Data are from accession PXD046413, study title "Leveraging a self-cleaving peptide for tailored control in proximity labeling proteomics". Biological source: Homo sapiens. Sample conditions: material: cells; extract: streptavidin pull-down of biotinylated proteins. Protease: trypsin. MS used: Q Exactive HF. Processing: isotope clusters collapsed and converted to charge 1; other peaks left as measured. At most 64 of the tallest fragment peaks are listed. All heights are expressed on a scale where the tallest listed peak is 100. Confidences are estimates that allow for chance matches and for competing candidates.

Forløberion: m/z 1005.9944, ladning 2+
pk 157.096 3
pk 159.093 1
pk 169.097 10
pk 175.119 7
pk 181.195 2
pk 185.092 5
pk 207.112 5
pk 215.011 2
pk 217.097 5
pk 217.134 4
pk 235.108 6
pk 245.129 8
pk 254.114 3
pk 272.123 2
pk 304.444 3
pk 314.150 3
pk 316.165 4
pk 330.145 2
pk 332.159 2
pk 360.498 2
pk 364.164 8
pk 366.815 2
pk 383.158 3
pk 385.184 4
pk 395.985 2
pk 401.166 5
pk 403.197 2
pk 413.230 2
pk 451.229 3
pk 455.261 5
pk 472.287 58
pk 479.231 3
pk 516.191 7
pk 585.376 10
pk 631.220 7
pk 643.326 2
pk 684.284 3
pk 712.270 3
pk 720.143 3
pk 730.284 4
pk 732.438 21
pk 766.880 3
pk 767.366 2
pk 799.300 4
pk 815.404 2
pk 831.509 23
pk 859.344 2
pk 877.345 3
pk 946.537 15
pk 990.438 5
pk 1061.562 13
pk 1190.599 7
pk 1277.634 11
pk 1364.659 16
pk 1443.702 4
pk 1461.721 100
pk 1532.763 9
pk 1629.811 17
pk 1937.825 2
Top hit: FSFPAPSSEDDVFIPTVR (confidence 99%)
Elemental formula: C93H135N21O29
Intensity explained: 88%
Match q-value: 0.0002
Protein's organism: Homo sapiens
Precursor neutral mass: 2009.974 Da
Fragment matches: 157.096 [internal PS-CO], 169.097 [internal PA], 175.119 [y1+], 185.092 [internal PS], 207.112 [a2+], 217.097 [b2-H2O+], 217.134 [internal FP-CO], 235.108 [b2+], 245.129 [internal FP], 254.114 [internal PSS-H2O], 272.123 [internal PSS], 314.150 [internal SFP-H2O], 316.165 [internal FPA], 332.159 [internal SFP], 364.164 [b3-H2O+], 401.166 [internal PSSE], 403.197 [internal SFPA], 455.261 [y4-NH3+], 472.287 [y4+], 479.231 [b4+], 516.191 [internal PSSED], 585.376 [y5+], 631.220 [internal PSSEDD], 732.438 [y6+], 766.880 [y14++], 815.404 [y15++], 831.509 [y7+], 946.537 [y8+], 1061.562 [y9+], 1190.599 [y10+], 1277.634 [y11+], 1364.659 [y12+], 1443.702 [y13-H2O+], 1461.721 [y13+], 1532.763 [y14+], 1629.811 [y15+]